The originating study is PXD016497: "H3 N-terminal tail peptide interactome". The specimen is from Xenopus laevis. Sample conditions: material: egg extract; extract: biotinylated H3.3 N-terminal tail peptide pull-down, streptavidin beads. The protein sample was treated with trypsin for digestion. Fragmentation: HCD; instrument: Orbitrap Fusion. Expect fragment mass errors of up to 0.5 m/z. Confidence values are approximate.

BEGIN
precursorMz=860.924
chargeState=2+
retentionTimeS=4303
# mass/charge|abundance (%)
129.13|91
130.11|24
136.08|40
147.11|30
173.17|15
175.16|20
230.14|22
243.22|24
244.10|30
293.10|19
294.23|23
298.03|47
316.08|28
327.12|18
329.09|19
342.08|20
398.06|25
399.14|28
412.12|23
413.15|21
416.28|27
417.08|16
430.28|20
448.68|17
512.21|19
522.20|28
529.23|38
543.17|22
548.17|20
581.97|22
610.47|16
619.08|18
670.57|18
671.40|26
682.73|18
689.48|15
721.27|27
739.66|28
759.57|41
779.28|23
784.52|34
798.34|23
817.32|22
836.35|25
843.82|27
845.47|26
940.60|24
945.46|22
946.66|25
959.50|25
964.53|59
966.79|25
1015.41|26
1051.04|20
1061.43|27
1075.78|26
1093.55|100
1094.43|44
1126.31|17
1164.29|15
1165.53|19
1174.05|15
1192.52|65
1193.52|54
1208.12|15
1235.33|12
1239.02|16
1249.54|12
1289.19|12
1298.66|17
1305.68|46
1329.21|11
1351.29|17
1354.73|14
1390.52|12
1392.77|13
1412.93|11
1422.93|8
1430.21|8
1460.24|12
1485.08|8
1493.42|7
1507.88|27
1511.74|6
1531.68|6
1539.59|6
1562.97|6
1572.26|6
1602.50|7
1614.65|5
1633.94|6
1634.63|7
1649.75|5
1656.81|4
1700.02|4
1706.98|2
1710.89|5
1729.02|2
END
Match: VNDSLVEQDAQDLFK
Probability: 99%
Mods: none | Formula: C74H117N19O28 | Theoretical neutral mass: 1719.8315 Da | Backbone bonds with an ion: 11 of 14
Identified fragments: 129.13 is y1-H2O, 147.11 is y1, 294.23 is y2, 329.09 is b3, 398.06 is b4-H2O, 399.14 is b4-NH3, 416.28 is b4, 512.21 is b5-NH3, 522.20 is y4, 529.23 is b5, 610.47 is b6-H2O, 721.27 is y6, 836.35 is y7, 964.53 is y8, 1093.55 is y9, 1094.43 is y9 iso1, 1192.52 is y10, 1193.52 is y10 iso1, 1305.68 is y11, 1392.77 is y12, 1507.88 is y13